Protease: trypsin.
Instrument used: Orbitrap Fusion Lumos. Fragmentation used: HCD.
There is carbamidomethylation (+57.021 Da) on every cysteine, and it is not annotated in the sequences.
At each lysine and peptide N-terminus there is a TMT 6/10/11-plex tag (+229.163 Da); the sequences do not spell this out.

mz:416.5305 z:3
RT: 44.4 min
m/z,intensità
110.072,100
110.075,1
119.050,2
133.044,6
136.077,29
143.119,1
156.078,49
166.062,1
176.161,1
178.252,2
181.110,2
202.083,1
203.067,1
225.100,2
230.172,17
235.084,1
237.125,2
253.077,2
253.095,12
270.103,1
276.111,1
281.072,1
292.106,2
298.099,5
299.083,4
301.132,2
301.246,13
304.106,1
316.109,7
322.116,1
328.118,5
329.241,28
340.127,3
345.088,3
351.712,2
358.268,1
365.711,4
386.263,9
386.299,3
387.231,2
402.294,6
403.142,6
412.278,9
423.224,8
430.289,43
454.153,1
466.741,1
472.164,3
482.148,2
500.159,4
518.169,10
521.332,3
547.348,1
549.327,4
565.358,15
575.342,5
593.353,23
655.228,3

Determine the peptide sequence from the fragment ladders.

The neutral mass of the precursor (m/z 416.5305, 3+) is 1246.570 Da.

y series, read from the C-terminus, beginning at water plus a proton (19.018):
y1 156.078: +137.060 = H
y2 316.109: +160.031 = C(+57.02)
y3 403.142: +87.033 = S
y4 518.169: +115.027 = D
y5 655.228: +137.059 = H
From the last y ion up to MH+: 592.35 = an unassigned stretch

Starting from a proton (1.007), the b series reads from the N-terminus:
b1 329.241: +328.234 = V with the terminal +229.16
b2 430.289: +101.048 = T
b3 593.353: +163.064 = Y

Result: VTYHDSCH, 1246.560 Da (calculated).

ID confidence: almost certain, 99%
Fragment matches: imm(H) 110.072, imm(C(cam)) 133.044, imm(Y) 136.077, y1 156.078, internal DS 203.067, internal HD-CO 225.100, intact tag 230.172, internal HD 253.095, y2-H2O 298.099, internal YH 301.132, a1 301.246, y2 316.109, internal HDS-H2O 322.116, y5^2+ 328.118, b1 329.241, internal HDS 340.127, b4^2+ 365.711, a2 402.294, y3 403.142, b2-H2O 412.278, b5^2+ 423.224, b2 430.289, b6^2+ 466.741, y4-H2O 500.159, y4 518.169, a3 565.358, b3-H2O 575.342, b3 593.353, y5 655.228